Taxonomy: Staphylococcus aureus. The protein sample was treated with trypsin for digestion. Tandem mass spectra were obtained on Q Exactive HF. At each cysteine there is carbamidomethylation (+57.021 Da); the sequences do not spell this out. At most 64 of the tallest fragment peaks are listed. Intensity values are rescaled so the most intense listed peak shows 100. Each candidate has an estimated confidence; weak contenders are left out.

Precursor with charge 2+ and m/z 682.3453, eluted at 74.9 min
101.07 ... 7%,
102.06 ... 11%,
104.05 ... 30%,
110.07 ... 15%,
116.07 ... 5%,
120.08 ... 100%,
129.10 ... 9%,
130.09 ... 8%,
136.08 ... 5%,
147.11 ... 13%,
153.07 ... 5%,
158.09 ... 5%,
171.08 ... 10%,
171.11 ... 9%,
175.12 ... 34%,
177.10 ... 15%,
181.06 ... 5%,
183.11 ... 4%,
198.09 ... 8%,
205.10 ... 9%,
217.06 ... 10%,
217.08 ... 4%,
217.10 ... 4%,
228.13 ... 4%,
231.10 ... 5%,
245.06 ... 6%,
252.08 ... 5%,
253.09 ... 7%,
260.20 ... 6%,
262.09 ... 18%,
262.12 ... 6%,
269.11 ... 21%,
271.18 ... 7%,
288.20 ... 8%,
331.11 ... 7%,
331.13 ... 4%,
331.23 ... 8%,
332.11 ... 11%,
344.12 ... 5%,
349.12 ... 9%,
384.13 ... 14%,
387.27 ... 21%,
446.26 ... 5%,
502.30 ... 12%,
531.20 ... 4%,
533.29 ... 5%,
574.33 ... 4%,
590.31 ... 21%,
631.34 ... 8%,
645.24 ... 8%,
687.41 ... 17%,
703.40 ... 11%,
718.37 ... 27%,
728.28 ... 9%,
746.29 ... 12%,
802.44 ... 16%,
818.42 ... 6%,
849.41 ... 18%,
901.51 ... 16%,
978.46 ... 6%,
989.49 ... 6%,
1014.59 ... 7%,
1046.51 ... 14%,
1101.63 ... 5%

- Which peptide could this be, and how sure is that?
  LGFGGNDLGSDALK
Probability: 99%

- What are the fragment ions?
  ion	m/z
imm. F	120.08
y6+	590.31
y11+	1046.51
y1+	147.11
y7+	703.40
y1-H2O+	129.10
b2+	171.11
y3+	331.23
y1-NH3+	130.09
y8+	818.42
int. GFG	262.12
y2+	260.20
y10+	989.49
y4+	446.26
int. GGND	344.12
y5+	533.29
int. GSDA	331.13
Probable co-eluting peptide: MHDFNTMSTEMSEDVIR [z=3] - y1+ 175.12, b2+ 269.11, y2+ 288.20, b3+ 384.13, y3+ 387.27, y4+ 502.30, b4+ 531.20, y5+ 631.34, b5+ 645.24, y6+ 718.37, b6+ 746.29, y7+ 849.41, y8+ 978.46